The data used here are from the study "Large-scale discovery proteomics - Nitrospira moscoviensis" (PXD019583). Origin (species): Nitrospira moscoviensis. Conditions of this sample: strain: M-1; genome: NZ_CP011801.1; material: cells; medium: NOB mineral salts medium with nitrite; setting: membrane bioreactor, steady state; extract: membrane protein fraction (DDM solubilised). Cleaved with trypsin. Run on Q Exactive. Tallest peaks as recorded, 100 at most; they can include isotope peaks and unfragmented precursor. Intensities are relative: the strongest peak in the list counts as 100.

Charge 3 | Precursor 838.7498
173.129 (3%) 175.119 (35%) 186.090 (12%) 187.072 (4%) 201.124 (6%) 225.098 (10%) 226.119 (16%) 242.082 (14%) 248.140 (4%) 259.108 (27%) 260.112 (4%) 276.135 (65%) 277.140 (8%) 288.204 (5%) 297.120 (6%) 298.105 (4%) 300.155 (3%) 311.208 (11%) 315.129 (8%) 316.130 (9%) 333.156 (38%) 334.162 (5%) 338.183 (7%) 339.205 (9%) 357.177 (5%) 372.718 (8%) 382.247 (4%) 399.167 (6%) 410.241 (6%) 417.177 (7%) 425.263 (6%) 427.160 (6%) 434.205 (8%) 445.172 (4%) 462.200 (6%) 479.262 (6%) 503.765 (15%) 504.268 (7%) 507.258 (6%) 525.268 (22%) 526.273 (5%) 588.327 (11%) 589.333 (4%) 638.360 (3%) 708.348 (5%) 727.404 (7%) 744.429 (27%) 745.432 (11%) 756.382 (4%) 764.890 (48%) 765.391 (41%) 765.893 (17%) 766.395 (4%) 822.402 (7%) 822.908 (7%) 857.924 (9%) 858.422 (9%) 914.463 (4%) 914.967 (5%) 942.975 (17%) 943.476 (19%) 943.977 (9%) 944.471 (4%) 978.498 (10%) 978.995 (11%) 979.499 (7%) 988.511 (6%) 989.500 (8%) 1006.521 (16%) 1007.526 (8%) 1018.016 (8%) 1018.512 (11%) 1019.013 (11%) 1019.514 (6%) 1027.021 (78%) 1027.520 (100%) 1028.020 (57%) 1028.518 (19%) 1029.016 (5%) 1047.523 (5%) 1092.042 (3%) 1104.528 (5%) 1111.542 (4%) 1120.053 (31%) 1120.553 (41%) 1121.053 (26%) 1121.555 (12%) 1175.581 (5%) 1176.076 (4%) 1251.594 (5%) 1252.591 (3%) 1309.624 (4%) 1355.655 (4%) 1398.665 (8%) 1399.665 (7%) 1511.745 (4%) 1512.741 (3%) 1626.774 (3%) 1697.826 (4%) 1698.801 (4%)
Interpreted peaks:
175.12 → y1
288.20 → y2
425.26 → y3
588.33 → y4
744.43 → y5
372.72 → y5(2+)
1006.52 → y7
503.77 → y7(2+)
708.35 → y10(2+)
764.89 → y11(2+)
822.40 → y12(2+)
857.92 → y13(2+)
914.46 → y14(2+)
942.98 → y15(2+)
978.50 → y16(2+)
1027.02 → y17(2+)
1120.05 → y19(2+)
276.14 → b2
333.16 → b3
462.20 → b4
727.40 → y5-NH3
988.51 → y7-H2O
989.50 → y7-NH3
1104.53 → y8-NH3
1251.59 → y9-NH3
1398.67 → y10-NH3
1511.75 → y11-NH3
756.38 → y11-NH3(2+)
1626.77 → y12-NH3
1018.02 → y17-H2O(2+)
1018.51 → y17-NH3(2+)
1111.54 → y19-NH3(2+)
259.11 → b2-NH3
316.13 → b3-NH3
445.17 → b4-NH3
248.14 → a2
434.21 → a4
186.09 → int QG
187.07 → int GE
226.12 → int PAG
297.12 → int QGE-H2O
300.16 → int LAD
315.13 → int QGE
339.21 → int PAGL
357.18 → int GLAD
410.24 → int PAGLA
525.27 → int PAGLAD
260.11 → b2-NH3 iso1
277.14 → b2 iso1
334.16 → b3 iso1
504.27 → y7(2+) iso1
526.27 → int PAGLAD iso1
589.33 → y4 iso1
745.43 → y5 iso1
765.39 → y11(2+) iso1
765.89 → y11(2+) iso2
766.40 → y11(2+) iso3
822.91 → y12(2+) iso1
858.42 → y13(2+) iso1
914.97 → y14(2+) iso1
943.48 → y15(2+) iso1
943.98 → y15(2+) iso2
944.47 → y15(2+) iso3
979.00 → y16(2+) iso1
979.50 → y16(2+) iso2
1007.53 → y7 iso1
1019.01 → y17-NH3(2+) iso1
1019.51 → y17-NH3(2+) iso2
1027.52 → y17(2+) iso1
1028.02 → y17(2+) iso2
1028.52 → y17(2+) iso3
1120.55 → y19(2+) iso1
1121.05 → y19(2+) iso2
1121.56 → y19(2+) iso3
1252.59 → y9-NH3 iso1
1399.67 → y10-NH3 iso1
1512.74 → y11-NH3 iso1
Best hit: FQGEPAGLADIFFDFDRYHIR
Estimated confidence: 99%
Precursor mass error: +5.9 ppm; Matched intensity: 89%; Bond coverage: 16 of 20; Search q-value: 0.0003; Source protein: Peptidoglycan-associated lipoprotein (pal, A0A0K2GHI1); Residues: 120-140; Species: Nitrospira moscoviensis; Order not fixed by the main ion series: F1-Q2, F12-D14, F15-D16